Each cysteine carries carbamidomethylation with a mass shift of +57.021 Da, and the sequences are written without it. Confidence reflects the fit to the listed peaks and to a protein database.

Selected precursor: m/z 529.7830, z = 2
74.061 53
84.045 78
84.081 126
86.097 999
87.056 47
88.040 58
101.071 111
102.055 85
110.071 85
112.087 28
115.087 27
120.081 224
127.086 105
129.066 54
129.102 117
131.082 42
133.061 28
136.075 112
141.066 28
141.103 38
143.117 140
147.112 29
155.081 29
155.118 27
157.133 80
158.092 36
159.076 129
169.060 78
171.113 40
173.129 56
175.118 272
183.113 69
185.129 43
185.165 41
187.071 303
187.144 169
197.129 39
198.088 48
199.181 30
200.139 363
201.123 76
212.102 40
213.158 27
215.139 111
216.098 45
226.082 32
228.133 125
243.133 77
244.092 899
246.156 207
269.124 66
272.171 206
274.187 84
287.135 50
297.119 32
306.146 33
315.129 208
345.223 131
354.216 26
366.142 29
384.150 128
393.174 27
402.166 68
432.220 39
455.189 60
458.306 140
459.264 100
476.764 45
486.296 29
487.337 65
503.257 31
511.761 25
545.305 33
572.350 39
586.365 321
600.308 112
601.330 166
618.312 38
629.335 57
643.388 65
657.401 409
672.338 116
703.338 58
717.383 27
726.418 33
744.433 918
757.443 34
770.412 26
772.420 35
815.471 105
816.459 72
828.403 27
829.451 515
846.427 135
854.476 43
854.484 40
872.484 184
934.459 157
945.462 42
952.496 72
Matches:
#1 (fo)-SAGASAQLVAR, 0.65
#2 S(fo)AGASAQLVAR, 0.20
#3 none of these, 0.15
The peaks do not settle the modification site.
Protein match: Large ribosomal subunit protein uL2 (rplB, Q9HWD8)
Residues: 157-167
Identified fragments (best match):
84.05  immonium Q-NH3
86.10  immonium L/I
88.04  a1
101.07  immonium Q
112.09  immonium R-NH3
129.07  internal AG
143.12  internal VA-CO
158.09  y1-NH3
159.08  a2
169.06  b2-H2O
171.11  internal VA
175.12  y1
185.17  internal LV-CO
187.07  b2
213.16  internal LV
216.10  a3
226.08  b3-H2O
244.09  b3
246.16  y2
287.14  a4
297.12  b4-H2O
315.13  b4
345.22  y3
384.15  b5-H2O
455.19  b6-H2O
458.31  y4
586.37  y5
657.40  y6
726.42  y7-H2O
744.43  y7
815.47  y8
854.48  y9-H2O
872.48  y9

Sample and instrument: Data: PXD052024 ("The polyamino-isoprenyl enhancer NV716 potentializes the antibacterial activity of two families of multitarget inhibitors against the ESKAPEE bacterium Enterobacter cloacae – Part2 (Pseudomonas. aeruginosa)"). Sample species: Pseudomonas aeruginosa BWHPSA046. The sample: strain: PAO1; material: total cell lysate; extract: streptavidin enrichment of desthiobiotin-clicked proteins. Protein digestion was performed with trypsin. The mass spectrometer used for acquisition was Q Exactive Plus. Multiply charged fragments may be listed at their singly charged m/z, since the data were charge-deconvoluted.